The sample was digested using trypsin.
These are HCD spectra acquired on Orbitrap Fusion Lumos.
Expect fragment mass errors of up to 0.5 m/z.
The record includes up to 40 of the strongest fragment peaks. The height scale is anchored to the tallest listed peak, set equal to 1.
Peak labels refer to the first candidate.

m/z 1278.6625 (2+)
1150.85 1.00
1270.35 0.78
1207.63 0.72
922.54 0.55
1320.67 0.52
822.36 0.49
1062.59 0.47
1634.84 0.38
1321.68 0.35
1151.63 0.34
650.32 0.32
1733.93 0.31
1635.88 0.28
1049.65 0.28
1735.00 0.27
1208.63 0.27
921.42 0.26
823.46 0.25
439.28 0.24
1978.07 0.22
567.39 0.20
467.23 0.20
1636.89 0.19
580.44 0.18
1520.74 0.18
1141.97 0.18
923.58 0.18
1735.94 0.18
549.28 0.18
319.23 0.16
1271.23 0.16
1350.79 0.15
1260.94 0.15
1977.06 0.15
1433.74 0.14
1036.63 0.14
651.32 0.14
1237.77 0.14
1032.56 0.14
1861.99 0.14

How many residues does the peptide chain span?
The peptide has 25 residues.

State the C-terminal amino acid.
It is lysine (K).

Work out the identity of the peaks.
319.23 [y3] | 549.28 [y5] | 650.32 [y6] | 822.36 [y8] | 921.42 [y9] | 1049.65 [y10] | 1207.63 [y12] | 1320.67 [y13] | 1433.74 [y14] | 1520.74 [y15] | 1634.84 [y16] | 1733.93 [y17] | 1861.99 [y18] | 1977.06 [y19] | 1150.85 [y22(2+)] | 467.23 [b5] | 580.44 [b6] | 823.46 [b8] | 922.54 [b9] | 1036.63 [b10] | 1735.00 [b17] | 1032.56 [y10-NH3] | 439.28 [a5] | 651.32 [y6 M+1] | 923.58 [b9 M+1] | 1208.63 [y12 M+1] | 1321.68 [y13 M+1] | 1735.94 [b17 M+1] | 1978.07 [y19 M+1]

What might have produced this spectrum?
GAQPIIDKVNSILGTQVGDTTEDGK [99%]

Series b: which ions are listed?
b5, b6, b8, b9, b10 and b17.

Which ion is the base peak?
At m/z 1150.85 the ion is y22(2+), which denotes the last 22 residues (PIIDKVNSILGTQVGDTTEDGK), charge 2+.